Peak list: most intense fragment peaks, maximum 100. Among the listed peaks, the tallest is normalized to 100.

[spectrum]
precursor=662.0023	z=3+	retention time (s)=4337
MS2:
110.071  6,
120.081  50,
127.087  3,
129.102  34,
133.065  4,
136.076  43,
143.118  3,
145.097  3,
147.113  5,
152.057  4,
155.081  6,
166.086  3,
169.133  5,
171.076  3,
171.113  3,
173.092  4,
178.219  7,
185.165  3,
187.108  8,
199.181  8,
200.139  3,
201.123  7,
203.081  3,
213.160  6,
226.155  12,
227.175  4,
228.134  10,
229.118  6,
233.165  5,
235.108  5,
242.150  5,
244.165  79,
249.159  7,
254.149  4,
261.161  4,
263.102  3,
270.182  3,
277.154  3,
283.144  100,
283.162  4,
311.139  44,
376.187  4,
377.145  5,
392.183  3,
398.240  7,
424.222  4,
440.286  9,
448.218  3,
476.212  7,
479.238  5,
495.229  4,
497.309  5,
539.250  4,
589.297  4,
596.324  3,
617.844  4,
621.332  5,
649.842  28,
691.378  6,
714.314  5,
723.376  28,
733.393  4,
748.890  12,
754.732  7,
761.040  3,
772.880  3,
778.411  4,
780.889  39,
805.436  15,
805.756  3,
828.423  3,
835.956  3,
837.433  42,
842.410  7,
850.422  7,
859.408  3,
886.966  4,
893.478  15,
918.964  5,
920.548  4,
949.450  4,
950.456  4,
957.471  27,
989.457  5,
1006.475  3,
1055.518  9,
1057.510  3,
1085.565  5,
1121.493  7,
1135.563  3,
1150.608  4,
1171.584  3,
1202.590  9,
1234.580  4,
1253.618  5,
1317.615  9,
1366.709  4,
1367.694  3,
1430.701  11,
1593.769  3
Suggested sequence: FYIDFGGVKPM(ox)GSEPVPK
ID confidence: near certain, 99%
Modifications: oxidation on M11
Molecular formula: C93H138N20O26S
Monoisotopic mass: 1982.9812 Da
Matched intensity: 70%
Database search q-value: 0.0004
Observed mass: 1982.985 Da
Order not shown by the fragments: G7-V8, P10-E14, P15-V16
Assignments:
| m/z | ion |
|---|---|
| 120.08 | imm. F |
| 129.10 | y1-H2O |
| 136.08 | imm. Y |
| 147.11 | y1 |
| 201.12 | ID-CO internal |
| 226.16 | y2-H2O |
| 229.12 | ID internal |
| 235.11 | DF-CO internal |
| 244.17 | y2 |
| 249.16 | YI-CO internal |
| 263.10 | DF internal |
| 277.15 | YI internal |
| 283.14 | a2 |
| 311.14 | b2 |
| 376.19 | IDF internal |
| 377.15 | DFGG internal |
| 392.18 | YID internal |
| 424.22 | b3 |
| 440.29 | y4 |
| 479.24 | y9++ |
| 539.25 | b4 |
| 617.84 | y13-CH4SO++ |
| 621.33 | y12++ |
| 649.84 | y13++ |
| 691.38 | y14-CH4SO++ |
| 723.38 | y14++ |
| 748.89 | y15-CH4SO++ |
| 780.89 | y15++ |
| 805.44 | y16-CH4SO++ |
| 828.42 | y16-H2O++ |
| 837.43 | y16++ |
| 842.41 | y8-H2O |
| 886.97 | y17-CH4SO++ |
| 893.48 | y9-CH4SO |
| 918.96 | y17++ |
| 957.47 | y9 |
| 1085.57 | y10 |

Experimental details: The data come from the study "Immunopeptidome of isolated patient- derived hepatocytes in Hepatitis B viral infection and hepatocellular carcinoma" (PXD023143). The sample was taken from Homo sapiens. Recorded for this sample: extract: HLA-I bound peptides (immunoprecipitation). A protease was not used on the sample before the peptides were measured. The measurements used Orbitrap Fusion Lumos as the mass spectrometer and HCD for fragmentation.